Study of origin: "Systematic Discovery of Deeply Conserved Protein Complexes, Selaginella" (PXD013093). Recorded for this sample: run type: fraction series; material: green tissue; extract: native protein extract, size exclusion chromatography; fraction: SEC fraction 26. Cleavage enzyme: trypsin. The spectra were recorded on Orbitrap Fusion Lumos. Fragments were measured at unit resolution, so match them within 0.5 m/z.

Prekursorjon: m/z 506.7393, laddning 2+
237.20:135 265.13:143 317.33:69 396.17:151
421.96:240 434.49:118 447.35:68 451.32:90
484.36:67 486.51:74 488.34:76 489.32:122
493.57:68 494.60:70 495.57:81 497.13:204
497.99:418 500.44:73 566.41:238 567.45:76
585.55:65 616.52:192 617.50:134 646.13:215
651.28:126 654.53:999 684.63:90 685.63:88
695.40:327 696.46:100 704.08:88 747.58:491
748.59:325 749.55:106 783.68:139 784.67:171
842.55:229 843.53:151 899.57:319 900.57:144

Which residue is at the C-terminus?
Arginine (R)

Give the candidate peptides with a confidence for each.
IGFEDFER (confidence 99%)

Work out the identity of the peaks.
y6++	421.96
b4+	447.35
y3+	451.32
precursor-H2O++	497.99
y4+	566.41
y4+ M+1	567.45
y5+	695.40
y5+ M+1	696.46
y6+	842.55
y6+ M+1	843.53
y7+	899.57
y7+ M+1	900.57